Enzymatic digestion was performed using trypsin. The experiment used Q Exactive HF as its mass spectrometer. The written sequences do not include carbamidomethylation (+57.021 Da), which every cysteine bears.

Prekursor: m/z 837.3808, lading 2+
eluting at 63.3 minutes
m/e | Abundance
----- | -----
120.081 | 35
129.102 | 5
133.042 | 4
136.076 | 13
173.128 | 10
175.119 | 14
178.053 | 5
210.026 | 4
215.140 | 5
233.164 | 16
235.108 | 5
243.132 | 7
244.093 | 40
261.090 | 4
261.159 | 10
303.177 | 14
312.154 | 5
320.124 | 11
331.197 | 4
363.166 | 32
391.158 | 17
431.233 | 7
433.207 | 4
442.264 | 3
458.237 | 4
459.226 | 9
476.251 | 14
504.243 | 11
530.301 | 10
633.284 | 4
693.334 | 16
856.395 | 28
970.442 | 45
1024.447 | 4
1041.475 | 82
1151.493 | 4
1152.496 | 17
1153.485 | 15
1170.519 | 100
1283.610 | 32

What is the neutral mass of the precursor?
Multiplying (m/z − 1.00728) by 2 gives a neutral mass of 1672.747 Da.

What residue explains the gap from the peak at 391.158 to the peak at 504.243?
Gap of 113.085 observed, consistent with residue mass 113.084 for leucine or isoleucine (L/I).

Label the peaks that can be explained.
y1 (175.12) | y2 (303.18) | y4 (530.30) | y5 (693.33) | y6 (856.40) | y7 (970.44) | y8 (1041.48) | y9 (1170.52) | y10 (1283.61) | b3 (244.09) | b4 (391.16) | b5 (504.24) | b6 (633.28) | y8-NH3 (1024.45) | y9-H2O (1152.50) | y9-NH3 (1153.49) | a4 (363.17) | a5 (476.25) | int. LE-CO (215.14) | int. FL-CO (233.16) | int. LE (243.13) | int. FL (261.16) | int. GDF (320.12) | int. GDFL (433.21) | Imm-F (120.08) | Imm-Y (136.08)

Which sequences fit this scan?
AGDFLEANYM[Dioxidation]NLQR
Posterior probability: 90%